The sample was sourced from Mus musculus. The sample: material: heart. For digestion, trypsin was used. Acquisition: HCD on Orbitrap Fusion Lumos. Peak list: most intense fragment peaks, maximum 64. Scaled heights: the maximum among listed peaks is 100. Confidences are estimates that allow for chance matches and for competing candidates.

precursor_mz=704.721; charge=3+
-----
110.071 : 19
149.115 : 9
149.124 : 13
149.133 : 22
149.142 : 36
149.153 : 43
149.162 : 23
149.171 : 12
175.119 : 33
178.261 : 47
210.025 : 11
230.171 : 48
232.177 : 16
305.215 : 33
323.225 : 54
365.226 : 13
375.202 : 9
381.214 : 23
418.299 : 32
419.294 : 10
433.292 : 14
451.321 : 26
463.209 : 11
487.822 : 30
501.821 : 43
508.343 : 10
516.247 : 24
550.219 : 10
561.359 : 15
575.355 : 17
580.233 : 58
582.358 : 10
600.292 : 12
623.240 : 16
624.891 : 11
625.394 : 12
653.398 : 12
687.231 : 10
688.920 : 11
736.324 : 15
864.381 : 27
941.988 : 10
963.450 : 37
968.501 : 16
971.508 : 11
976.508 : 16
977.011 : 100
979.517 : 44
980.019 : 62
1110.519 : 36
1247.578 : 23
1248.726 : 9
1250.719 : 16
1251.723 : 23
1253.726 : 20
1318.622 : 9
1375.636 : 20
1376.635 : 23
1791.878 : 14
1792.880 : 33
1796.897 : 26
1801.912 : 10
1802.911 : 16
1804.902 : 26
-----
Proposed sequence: (tmtpro)-K(tmtpro)GAHFVQLC(cam)C(cam)QR
Assignment confidence: 0.99
Modifications: a TMTpro tag on the N-terminus, a TMTpro tag on K1, carbamidomethylation on C9 and carbamidomethylation on C10; Elemental formula: C79[13C]14H152N24[15N]4O23S2; Theoretical neutral mass: 2111.1378 Da; Intensity explained: 28%; Cleavages seen: 10 of 11; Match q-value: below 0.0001; Organism: Mus musculus; Order not shown by the fragments: C10-Q11
Peak labels: 501.82 -> b4^2+, 963.45 -> y7, 1110.52 -> y8, 175.12 -> y1, 305.22 -> tag ion, 864.38 -> y6, 1376.64 -> y11 iso1, 1247.58 -> y9, 1375.64 -> y11, 110.07 -> imm. H, 575.36 -> b5^2+, 623.24 -> y4, 736.32 -> y5, 433.29 -> b3^2+, 625.39 -> b6^2+ iso1, 463.21 -> y3, 688.92 -> b7^2+, 624.89 -> b6^2+, 1318.62 -> y10, 375.20 -> internal FVQ